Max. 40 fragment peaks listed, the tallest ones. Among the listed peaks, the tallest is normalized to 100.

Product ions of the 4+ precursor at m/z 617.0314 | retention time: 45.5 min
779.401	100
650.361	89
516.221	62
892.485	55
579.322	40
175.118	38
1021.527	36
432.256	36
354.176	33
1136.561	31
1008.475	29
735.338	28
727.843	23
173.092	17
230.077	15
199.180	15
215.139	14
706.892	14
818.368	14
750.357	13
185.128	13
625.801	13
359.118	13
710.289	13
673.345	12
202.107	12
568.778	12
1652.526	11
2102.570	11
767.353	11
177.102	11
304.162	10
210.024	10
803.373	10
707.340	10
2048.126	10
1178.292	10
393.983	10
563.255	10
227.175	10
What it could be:
1. TADRQYM[Oxidation]EGFNDELEAFKER: confident
Calculated mass: 2464.0965 Da
Mass error: -0.0 ppm
Explained intensity: 62%
Bonds covered: 13 of 19
Source protein: Hsp90 co-chaperone Cdc37 (CDC37, Q16543)
Species: Homo sapiens
Stretches of unproven order: T1-A2, D3-Y6, M7-E8, G9-F10
Ion assignments: 173.092 (b2), 175.118 (y1), 230.077 (internal ND), 304.162 (y2), 359.118 (internal NDE), 432.256 (y3), 563.255 (internal DRQY), 568.778 (y9^2+), 579.322 (y4), 625.801 (y10^2+), 650.361 (y5), 707.340 (a6), 727.843 (y12^2+), 735.338 (b6), 779.401 (y6), 892.485 (y7), 1021.527 (y8), 1136.561 (y9)

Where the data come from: The biological source of the sample is Homo sapiens. The study asks how the phosphatase POPX2 influences later stages of cancer metastasis, possibly through angiogenesis. The secretome of POPX2-knockdown and control MDA-MB-231 breast cancer cells was compared by SILAC quantitative proteomics, with three sample sets each split into fractions. Sample details: strain: MDA-MB-231; material: conditioned medium (secretome); method: SILAC, Q Exactive. Digested with trypsin. Method used for fragmentation: HCD.